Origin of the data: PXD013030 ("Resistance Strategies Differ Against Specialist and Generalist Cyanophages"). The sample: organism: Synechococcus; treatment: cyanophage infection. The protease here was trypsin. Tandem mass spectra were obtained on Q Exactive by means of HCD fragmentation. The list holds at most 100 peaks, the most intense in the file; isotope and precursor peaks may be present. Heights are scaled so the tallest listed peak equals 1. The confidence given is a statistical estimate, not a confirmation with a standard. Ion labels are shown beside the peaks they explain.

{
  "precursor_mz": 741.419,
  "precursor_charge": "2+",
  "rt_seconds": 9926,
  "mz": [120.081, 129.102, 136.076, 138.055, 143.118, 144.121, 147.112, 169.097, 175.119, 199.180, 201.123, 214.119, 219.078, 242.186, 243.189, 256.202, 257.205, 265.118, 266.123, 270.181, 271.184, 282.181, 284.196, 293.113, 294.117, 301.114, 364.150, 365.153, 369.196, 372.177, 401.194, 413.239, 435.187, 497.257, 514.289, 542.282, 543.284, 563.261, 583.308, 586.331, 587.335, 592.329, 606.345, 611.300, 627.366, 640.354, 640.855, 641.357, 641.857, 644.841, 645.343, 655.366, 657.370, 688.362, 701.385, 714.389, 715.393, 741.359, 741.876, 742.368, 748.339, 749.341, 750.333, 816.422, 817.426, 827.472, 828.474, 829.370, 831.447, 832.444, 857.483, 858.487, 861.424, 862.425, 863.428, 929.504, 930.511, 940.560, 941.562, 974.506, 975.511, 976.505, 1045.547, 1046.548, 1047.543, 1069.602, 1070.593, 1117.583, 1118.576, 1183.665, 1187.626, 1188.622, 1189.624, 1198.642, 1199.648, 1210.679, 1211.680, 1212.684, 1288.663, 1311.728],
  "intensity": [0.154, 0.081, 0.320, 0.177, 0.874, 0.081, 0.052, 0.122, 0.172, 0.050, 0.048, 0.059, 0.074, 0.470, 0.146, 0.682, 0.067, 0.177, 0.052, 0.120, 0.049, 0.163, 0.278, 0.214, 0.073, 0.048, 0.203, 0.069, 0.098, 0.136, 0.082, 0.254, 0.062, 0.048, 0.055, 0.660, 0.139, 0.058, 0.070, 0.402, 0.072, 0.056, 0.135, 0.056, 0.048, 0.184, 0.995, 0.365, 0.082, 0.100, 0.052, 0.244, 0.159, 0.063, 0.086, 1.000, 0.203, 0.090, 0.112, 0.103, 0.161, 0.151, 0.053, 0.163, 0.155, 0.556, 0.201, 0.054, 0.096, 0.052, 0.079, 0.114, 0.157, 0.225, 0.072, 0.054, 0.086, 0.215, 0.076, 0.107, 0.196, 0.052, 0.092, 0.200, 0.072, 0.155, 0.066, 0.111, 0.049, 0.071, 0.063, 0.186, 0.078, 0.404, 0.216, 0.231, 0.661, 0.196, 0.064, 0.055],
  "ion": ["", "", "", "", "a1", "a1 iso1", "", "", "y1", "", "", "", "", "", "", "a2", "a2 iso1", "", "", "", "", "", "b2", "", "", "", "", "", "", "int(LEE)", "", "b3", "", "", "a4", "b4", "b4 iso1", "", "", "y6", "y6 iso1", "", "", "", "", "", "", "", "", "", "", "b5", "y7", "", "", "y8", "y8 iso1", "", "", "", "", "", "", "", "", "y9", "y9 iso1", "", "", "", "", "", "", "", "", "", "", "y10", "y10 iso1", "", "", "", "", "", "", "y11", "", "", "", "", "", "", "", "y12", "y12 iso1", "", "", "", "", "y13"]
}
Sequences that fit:
#1 (+57.02)-LLEEILGAPAGSVR	strong, 90%
Modified residues: carbamidomethylation on the N-terminus
Chemical formula: C65H112N18O21
Calculated monoisotopic mass: 1480.8249 Da
Bond coverage: 9 of 13